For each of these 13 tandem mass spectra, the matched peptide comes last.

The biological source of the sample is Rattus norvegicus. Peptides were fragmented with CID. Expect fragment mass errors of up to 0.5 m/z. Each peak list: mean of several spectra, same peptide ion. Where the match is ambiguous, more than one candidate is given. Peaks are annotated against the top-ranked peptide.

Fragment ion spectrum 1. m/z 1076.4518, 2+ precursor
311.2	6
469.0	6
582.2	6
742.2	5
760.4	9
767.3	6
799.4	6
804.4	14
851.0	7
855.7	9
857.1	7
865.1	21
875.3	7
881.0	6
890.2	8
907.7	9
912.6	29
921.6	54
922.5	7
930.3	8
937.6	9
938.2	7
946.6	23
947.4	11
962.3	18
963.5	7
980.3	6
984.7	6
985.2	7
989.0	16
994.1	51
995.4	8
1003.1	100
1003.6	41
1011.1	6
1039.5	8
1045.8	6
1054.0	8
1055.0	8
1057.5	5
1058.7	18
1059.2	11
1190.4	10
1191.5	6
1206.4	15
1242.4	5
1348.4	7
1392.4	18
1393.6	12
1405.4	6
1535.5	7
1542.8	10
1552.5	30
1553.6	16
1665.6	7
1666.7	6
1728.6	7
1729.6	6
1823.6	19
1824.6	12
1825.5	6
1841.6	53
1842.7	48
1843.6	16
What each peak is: y_2 at 311.2, y_6 at 804.4, y_7 at 875.3, y_8 at 962.3, y_10 at 1206.4, y_11 at 1392.4, y_12 at 1552.5, y_13 at 1665.6, y_14^2+ at 890.2, b_6 at 760.4, b_7 at 946.6, b_9 at 1190.4, b_11 at 1348.4, b_12 at 1405.4, b_14 at 1728.6, b_14^2+ at 865.1, b_15 at 1841.6, b_15^2+ at 921.6, y_14-H2O^2+ at 881.0, b_4-H2O at 469.0, b_5-H2O at 582.2, b_6-H2O at 742.2, b_8-H2O at 1057.5, b_15-H2O at 1823.6, b_16-H2O^2+ at 994.1, b_16^2+ or y_16-H2O^2+ at 1003.1, b_7 M+1 at 947.4, b_9 M+1 at 1191.5, y_11 M+1 at 1393.6, y_12 M+1 at 1553.6, y_13 M+1 at 1666.7, b_14 M+1 at 1729.6, b_15-H2O M+1 at 1824.6, b_15 M+1 at 1842.7
Ranking:
  EDELLC(cam)WEDSAGHWLYE - very strong, 99%
PTMs: carbamidomethylation on C6
Intensity explained: 68%

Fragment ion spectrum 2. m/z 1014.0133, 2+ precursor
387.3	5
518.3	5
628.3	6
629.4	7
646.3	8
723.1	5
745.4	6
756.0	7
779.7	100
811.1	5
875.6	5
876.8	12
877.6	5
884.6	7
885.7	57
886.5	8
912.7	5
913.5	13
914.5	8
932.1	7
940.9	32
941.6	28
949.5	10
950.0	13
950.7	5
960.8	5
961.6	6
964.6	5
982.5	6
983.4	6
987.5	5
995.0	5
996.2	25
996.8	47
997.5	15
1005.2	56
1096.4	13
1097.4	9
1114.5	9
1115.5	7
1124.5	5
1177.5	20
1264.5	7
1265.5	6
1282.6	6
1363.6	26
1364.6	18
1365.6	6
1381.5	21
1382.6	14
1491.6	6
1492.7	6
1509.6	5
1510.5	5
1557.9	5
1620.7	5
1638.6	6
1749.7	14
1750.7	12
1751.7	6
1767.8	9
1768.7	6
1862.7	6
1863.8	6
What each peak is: y_4 at 518.3, y_5 at 646.3, y_6 at 745.4, y_8 at 913.5, y_12^2+ at 723.1, y_13 at 1557.9, y_13^2+ at 779.7, y_15^2+ at 885.7, y_16^2+ at 949.5, b_9 at 1114.5, b_11 at 1282.6, b_13 at 1509.6, b_15 at 1767.8, b_16^2+ at 940.9, y_5-H2O at 628.3, y_5-NH3 at 629.4, b_8-H2O at 982.5, b_9-H2O at 1096.4, b_11-H2O at 1264.5, b_12-H2O at 1363.6, b_13-H2O at 1491.6, b_13-NH3 at 1492.7, b_14-H2O at 1620.7, b_15-H2O at 1749.7, parent-H2O^2+ at 1005.2, y_8 M+1 at 914.5, b_9-H2O M+1 at 1097.4, b_9 M+1 at 1115.5, b_13 M+1 at 1510.5, b_15-H2O M+1 at 1750.7, b_15 M+1 at 1768.7
Ranking:
  EQPDLNFRNPAVQEEIK - very strong, 99%
PTMs: none
Intensity explained: 58%
Source protein: Amino acid transporter heavy chain SLC3A1 (Slc3a1, Q64319)
Species: Rattus norvegicus

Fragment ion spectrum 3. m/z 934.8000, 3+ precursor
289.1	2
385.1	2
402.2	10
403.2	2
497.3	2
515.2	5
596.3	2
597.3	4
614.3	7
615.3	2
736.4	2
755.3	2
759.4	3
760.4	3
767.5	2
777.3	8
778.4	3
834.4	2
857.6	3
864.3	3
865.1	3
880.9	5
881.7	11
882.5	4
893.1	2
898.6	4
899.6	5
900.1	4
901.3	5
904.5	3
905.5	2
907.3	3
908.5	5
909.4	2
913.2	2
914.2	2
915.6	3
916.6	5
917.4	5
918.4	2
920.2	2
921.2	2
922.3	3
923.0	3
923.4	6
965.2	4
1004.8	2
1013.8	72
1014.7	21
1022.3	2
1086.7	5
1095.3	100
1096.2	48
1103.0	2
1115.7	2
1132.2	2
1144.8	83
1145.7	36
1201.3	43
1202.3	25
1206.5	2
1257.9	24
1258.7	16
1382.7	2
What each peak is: y_10 at 1206.5, y_17^2+ at 965.2, y_18^2+ at 1013.8, y_19^2+ at 1095.3, y_20^2+ at 1144.8, y_21^2+ at 1201.3, y_22^2+ at 1257.9, y_23^3+ at 881.7, b_3 at 289.1, b_4 at 402.2, b_5 at 515.2, b_6 at 614.3, b_7 at 777.3, b_5-H2O at 497.3, b_6-H2O at 596.3, b_6-NH3 at 597.3, b_7-H2O at 759.4, b_4 M+1 at 403.2, b_6 M+1 at 615.3, b_7 M+1 at 778.4
Ranking:
  GCQLLVYPGAFNMTTGPAHWELLQR - strong, 90%
PTMs: none
Intensity explained: 60%
Source protein: Omega-amidase NIT2 (Nit2, Q497B0)
Species: Rattus norvegicus

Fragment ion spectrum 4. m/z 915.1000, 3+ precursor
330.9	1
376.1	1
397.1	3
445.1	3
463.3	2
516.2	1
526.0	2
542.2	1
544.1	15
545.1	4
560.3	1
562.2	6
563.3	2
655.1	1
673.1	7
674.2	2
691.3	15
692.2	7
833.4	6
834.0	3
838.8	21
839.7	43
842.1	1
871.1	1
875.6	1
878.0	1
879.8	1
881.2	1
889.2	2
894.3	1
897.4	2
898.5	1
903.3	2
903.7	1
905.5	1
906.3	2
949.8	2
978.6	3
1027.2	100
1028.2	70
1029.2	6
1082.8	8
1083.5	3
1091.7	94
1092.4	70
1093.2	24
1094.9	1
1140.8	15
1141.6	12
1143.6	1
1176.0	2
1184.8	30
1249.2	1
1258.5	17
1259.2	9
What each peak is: y_4 at 544.1, y_16^2+ at 949.8, y_17^2+ at 978.6, y_18^2+ at 1027.2, y_19^2+ at 1091.7, y_20^2+ at 1140.8, y_21^2+ at 1184.8, y_22^2+ at 1258.5, b_4 at 463.3, b_5 at 562.2, b_6 at 691.3, b_4-H2O at 445.1, y_19-H2O^2+ or y_19-NH3^2+ at 1082.8, y_4 M+1 at 545.1, b_5 M+1 at 563.3, b_6 M+1 at 692.2
Ranking:
  DIFSVEPGFDTALGQYLC(cam)SVTMHR - strong, 90%
PTMs: carbamidomethylation on C18
Intensity explained: 51%
Source protein: Nuclear pore membrane glycoprotein 210 (Nup210, P11654)
Species: Rattus norvegicus

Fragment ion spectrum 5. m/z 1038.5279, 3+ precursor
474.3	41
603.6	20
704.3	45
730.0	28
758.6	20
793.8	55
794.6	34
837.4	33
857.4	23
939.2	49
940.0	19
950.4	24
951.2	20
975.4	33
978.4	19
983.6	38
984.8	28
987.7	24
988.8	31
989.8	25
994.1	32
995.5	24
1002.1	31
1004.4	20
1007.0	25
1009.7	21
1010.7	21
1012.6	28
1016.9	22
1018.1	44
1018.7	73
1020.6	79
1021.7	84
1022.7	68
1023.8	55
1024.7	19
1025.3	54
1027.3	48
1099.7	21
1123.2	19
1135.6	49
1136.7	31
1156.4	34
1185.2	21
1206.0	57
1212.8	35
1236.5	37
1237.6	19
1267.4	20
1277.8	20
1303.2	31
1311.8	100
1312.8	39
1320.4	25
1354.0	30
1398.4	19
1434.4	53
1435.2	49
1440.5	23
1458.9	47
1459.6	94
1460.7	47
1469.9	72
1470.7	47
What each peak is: y_4 at 474.3, y_6 at 704.3, y_8 at 950.4, y_10 at 1135.6, y_11 at 1236.5, y_13 at 1440.5, b_10 at 1212.8, b_11 at 1311.8, b_12 at 1458.9, b_12^2+ at 730.0, b_13^2+ at 758.6, b_14^2+ at 793.8, b_15^2+ at 837.4, b_19^2+ at 1018.7, b_21^2+ at 1156.4, b_22^2+ at 1206.0, b_19-H2O^2+ at 1009.7, y_10 M+1 at 1136.7, y_11 M+1 at 1237.6, b_11 M+1 at 1312.8
Ranking:
  (ac)-ATEQRPFQLVVFGASGFTGQFVTEEVAR - very strong, 99%
PTMs: acetylation on the N-terminus
Intensity explained: 34%
Source protein: Saccharopine dehydrogenase-like oxidoreductase (Sccpdh, Q6AY30)
Species: Rattus norvegicus

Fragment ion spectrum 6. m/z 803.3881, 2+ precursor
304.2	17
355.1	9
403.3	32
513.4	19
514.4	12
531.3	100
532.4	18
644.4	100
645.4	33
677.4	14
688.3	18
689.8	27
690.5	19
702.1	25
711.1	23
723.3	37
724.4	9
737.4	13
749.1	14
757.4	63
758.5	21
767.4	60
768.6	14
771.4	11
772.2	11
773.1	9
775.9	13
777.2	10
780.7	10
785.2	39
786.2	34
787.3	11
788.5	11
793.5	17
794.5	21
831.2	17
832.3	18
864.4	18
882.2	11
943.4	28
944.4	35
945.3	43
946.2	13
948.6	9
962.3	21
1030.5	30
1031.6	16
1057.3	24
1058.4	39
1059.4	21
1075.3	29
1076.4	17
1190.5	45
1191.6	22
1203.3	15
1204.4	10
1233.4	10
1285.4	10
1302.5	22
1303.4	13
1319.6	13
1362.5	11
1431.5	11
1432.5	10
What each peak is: y_2 at 304.2, y_3 at 403.3, y_4 at 531.3, y_5 at 644.4, y_6 at 757.4, y_7 at 943.4, y_8 at 1030.5, y_9 at 1190.5, y_10 at 1319.6, y_11^2+ at 711.1, b_8 at 962.3, b_9 at 1075.3, b_10 at 1203.3, b_11 at 1302.5, b_12 at 1431.5, b_7-H2O at 831.2, b_7-NH3 at 832.3, b_8-H2O at 944.4, b_8-NH3 at 945.3, b_9-H2O at 1057.3, b_9-NH3 at 1058.4, parent-H2O^2+ at 794.5, y_4 M+1 at 532.4, y_5 M+1 at 645.4, y_6 M+1 at 758.5, b_8-NH3 M+1 at 946.2, y_8 M+1 at 1031.6, b_9-NH3 M+1 at 1059.4, b_9 M+1 at 1076.4, y_9 M+1 at 1191.6, b_10 M+1 at 1204.4, b_11 M+1 at 1303.4, b_12 M+1 at 1432.5
Ranking:
  ANTEC(cam)SWIIQVER - very strong, 99%
PTMs: carbamidomethylation on C5
Intensity explained: 64%
Source protein: Cubilin (Cubn, O70244)
Species: Rattus norvegicus

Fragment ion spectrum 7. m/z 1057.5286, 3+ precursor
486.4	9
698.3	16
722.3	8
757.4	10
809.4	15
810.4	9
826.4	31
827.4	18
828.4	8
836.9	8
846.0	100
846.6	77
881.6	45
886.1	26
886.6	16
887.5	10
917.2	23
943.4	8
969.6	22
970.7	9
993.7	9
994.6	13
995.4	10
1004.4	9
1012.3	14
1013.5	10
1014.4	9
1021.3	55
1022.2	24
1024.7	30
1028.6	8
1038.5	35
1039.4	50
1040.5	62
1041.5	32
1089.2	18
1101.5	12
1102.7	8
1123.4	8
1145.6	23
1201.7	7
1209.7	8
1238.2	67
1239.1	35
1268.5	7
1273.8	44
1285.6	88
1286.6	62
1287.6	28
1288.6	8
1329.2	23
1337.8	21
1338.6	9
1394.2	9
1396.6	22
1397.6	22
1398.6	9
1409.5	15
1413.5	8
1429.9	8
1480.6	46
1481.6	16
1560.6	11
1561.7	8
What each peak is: y_7 at 757.4, y_9 at 969.6, y_16^2+ at 846.0, y_18^2+ at 917.2, y_20^2+ at 1024.7, y_21^2+ at 1089.2, y_22^2+ at 1145.6, y_23^2+ at 1209.7, y_24^2+ at 1238.2, y_25^2+ at 1273.8, y_26^2+ at 1337.8, y_27^2+ at 1394.2, y_28^2+ at 1429.9, b_10 at 994.6, b_15 at 1480.6, b_22^2+ at 1101.5, y_16-H2O^2+ at 836.9, b_9 or y_17^2+ at 881.6, y_9 M+1 at 970.7, b_10 M+1 at 995.4, b_15 M+1 at 1481.6
Ranking:
  ALQALQAGQLESQAAPDEAHGDPDLGAVELR - strong, 90%
PTMs: none
Intensity explained: 36%
Source protein: Serine/threonine-protein kinase N1 (Pkn1, Q63433)
Species: Rattus norvegicus

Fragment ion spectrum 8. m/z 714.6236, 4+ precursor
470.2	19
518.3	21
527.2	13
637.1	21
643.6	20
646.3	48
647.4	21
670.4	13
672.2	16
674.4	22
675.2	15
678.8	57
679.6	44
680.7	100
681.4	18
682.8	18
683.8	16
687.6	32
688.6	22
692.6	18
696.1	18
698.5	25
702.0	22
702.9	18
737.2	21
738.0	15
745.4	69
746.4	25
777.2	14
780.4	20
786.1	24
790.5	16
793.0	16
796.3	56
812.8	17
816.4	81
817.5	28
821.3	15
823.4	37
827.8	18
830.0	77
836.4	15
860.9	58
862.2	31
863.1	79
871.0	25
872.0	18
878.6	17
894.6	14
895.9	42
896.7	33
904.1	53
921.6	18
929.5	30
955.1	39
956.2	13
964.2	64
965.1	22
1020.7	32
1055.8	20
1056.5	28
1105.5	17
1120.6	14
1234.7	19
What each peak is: y_4 at 518.3, y_5 at 646.3, y_6 at 745.4, y_7 at 816.4, y_8 at 929.5, y_21^3+ at 777.2, y_22^3+ at 796.3, y_23^3+ at 830.0, y_24^3+ at 863.1, y_25^3+ at 895.9, b_5 at 470.2, b_6 at 527.2, b_7 at 674.4, b_18^2+ at 871.0, b_19^2+ at 964.2, b_20^2+ at 1020.7, b_21^2+ at 1056.5, b_22^2+ at 1105.5, b_19-H2O^2+ at 955.1, y_5 M+1 at 647.4, y_6 M+1 at 746.4, y_7 M+1 at 817.5
Ranking:
  AVVVTGFGPFGEHAVNASWIAVQELEK - very strong, 99%
PTMs: none
Intensity explained: 45%
Source protein: Pyroglutamyl-peptidase 1 (Pgpep1, Q76IC5)
Species: Rattus norvegicus

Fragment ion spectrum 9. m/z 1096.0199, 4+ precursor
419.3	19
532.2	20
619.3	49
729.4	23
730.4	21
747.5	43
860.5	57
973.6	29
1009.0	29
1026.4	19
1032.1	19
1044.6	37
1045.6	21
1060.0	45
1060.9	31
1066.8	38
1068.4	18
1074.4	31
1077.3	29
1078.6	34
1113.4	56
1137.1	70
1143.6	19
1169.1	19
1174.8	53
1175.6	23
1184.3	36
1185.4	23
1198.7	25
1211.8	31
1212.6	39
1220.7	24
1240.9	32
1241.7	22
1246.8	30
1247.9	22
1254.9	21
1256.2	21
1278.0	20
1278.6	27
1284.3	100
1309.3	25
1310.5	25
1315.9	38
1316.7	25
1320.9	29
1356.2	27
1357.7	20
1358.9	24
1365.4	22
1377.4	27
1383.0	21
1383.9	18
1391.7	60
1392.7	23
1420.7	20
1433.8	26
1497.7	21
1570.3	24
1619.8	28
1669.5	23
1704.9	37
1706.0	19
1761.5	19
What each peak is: y_3 at 419.3, y_4 at 532.2, y_5 at 619.3, y_6 at 747.5, y_7 at 860.5, y_8 at 973.6, y_9 at 1044.6, y_10 at 1143.6, y_12 at 1357.7, y_30^3+ at 1066.8, b_22^2+ at 1220.7, b_23^2+ at 1256.2, b_24^2+ at 1320.9, b_25^2+ at 1356.2, b_26^2+ at 1391.7, b_30^2+ at 1570.3, b_31^2+ at 1619.8, b_32^2+ at 1669.5, b_33^2+ at 1704.9, b_34^2+ at 1761.5, y_6-H2O at 729.4, b_22-H2O^2+ at 1211.8, y_9 M+1 at 1045.6
Ranking:
  AWWQAGADLGQPDYDGHC(cam)ALQVAEAAGNADVVALLQSLEDR - strong, 90%
PTMs: carbamidomethylation on C18
Intensity explained: 36%
Source protein: 60 kDa lysophospholipase (Aspg, O88202)
Species: Rattus norvegicus

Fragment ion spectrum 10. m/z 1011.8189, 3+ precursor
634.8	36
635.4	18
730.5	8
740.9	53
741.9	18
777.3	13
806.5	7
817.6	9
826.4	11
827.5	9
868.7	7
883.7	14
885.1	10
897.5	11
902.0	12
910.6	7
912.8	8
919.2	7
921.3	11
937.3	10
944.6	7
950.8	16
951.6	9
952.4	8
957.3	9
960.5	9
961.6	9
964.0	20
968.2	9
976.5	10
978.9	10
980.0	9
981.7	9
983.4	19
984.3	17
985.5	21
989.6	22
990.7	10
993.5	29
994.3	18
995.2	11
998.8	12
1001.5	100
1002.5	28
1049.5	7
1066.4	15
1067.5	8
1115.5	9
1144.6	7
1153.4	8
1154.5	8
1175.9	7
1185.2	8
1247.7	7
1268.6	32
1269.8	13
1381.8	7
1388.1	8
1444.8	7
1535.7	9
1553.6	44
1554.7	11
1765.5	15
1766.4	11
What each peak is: y_9 at 1001.5, y_12 at 1268.6, y_12^2+ at 634.8, y_14^2+ at 740.9, y_20^2+ at 1049.5, b_8 at 937.3, b_9 at 1066.4, b_10 at 1153.4, b_14 at 1553.6, b_14^2+ at 777.3, b_18^2+ at 960.5, b_26^2+ at 1388.1, y_9-H2O at 983.4, y_9 M+1 at 1002.5, b_9 M+1 at 1067.5, b_14 M+1 at 1554.7
Ranking:
  EDELHAELESLDGDPDPGLPSTEDVILK - strong, 90%
PTMs: none
Intensity explained: 43%
Source protein: ARF GTPase-activating protein GIT1 (Git1, Q9Z272)
Species: Rattus norvegicus

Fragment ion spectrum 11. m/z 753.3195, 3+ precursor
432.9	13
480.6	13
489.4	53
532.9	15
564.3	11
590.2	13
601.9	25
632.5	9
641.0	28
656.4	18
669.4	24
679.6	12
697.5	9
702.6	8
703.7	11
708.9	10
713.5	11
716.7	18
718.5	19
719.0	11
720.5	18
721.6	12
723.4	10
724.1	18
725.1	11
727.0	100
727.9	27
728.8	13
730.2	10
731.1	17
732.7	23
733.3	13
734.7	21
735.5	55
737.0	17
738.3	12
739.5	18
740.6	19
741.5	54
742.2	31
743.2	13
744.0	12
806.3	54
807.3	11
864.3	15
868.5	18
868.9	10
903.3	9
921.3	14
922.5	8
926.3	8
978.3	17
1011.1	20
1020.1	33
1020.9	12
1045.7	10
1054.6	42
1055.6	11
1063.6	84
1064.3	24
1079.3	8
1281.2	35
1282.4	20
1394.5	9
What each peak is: y_8 at 806.3, y_9 at 921.3, y_10 at 978.3, y_11 at 1079.3, y_13 at 1281.2, y_14 at 1394.5, b_5 at 564.3, b_8 at 864.3, b_9^2+ at 489.4, b_10 at 1064.3, b_10^2+ at 532.9, b_11^2+ at 590.2, b_13^2+ at 669.4, b_14^2+ at 727.0, b_17^2+ at 868.5, b_20^2+ at 1020.1, b_21^2+ at 1063.6, y_8 M+1 at 807.3
Ranking:
  AHNLQDGQISDTGDPGEDSTSN - very strong, 99%
PTMs: none
Intensity explained: 40%

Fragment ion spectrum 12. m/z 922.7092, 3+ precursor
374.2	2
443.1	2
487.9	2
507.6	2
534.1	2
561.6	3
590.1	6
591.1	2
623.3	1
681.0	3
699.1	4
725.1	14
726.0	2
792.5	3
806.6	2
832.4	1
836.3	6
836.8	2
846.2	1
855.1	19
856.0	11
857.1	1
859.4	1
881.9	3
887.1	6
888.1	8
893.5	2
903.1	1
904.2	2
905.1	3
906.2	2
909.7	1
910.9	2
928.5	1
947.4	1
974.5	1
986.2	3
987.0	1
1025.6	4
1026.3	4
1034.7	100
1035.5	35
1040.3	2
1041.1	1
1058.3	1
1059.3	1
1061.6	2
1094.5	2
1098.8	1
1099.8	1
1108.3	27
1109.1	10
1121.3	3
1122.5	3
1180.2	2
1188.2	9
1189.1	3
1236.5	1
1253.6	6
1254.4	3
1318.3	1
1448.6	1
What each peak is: y_12^2+ at 725.1, y_14^2+ at 855.1, y_16^2+ at 986.2, y_17^2+ at 1034.7, y_18^2+ at 1108.3, y_19^2+ at 1188.2, y_19^3+ at 792.5, y_20^2+ at 1253.6, y_20^3+ at 836.3, b_5 at 699.1, y_17-H2O^2+ at 1025.6, b_3-H2O at 374.2, b_4-H2O at 534.1, b_8-H2O at 1040.3
Ranking:
  EMMC(cam)FPDFPYPDDFPNFMHNSK - very strong, 99%
PTMs: carbamidomethylation on C4
Intensity explained: 56%
Source protein: Flavin-containing monooxygenase 3 (Fmo3, Q9EQ76)
Species: Rattus norvegicus

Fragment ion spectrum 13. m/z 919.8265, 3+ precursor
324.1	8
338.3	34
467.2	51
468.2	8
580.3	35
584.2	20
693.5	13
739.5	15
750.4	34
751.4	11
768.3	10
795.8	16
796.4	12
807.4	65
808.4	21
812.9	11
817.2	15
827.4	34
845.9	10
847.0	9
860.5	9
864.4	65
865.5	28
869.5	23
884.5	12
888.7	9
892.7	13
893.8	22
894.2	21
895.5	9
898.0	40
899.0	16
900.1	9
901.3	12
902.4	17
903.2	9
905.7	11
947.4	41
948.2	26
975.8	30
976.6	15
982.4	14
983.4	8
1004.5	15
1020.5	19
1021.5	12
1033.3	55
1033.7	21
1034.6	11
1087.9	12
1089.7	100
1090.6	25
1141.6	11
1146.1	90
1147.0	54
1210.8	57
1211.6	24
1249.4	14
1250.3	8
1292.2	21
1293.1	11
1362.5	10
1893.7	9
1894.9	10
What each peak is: y_2 at 338.3, y_3 at 467.2, y_4 at 580.3, y_5 at 693.5, y_6 at 750.4, y_7 at 807.4, y_8 at 864.4, y_10 at 1020.5, y_17^2+ at 888.7, y_21^2+ at 1087.9, y_24^2+ at 1249.4, b_5 at 584.2, b_9 at 982.4, b_14^2+ at 739.5, b_15^2+ at 795.8, b_16^2+ at 869.5, b_17^2+ at 898.0, b_18^2+ at 947.4, b_20^2+ at 1004.5, b_21^2+ at 1033.3, b_22^2+ at 1089.7, b_23^2+ at 1146.1, b_24^2+ at 1210.8, b_25^2+ at 1292.2, b_16-H2O^2+ at 860.5, y_3 M+1 at 468.2, y_6 M+1 at 751.4, y_7 M+1 at 808.4, y_8 M+1 at 865.5, b_9 M+1 at 983.4, y_10 M+1 at 1021.5
Ranking:
  FLPPEPGPFPGIIDLFGVGGGLLEYR - strong, 90%
PTMs: none
Intensity explained: 65%
Source protein: Acyl-coenzyme A thioesterase 1 (Acot1, O88267)
Species: Rattus norvegicus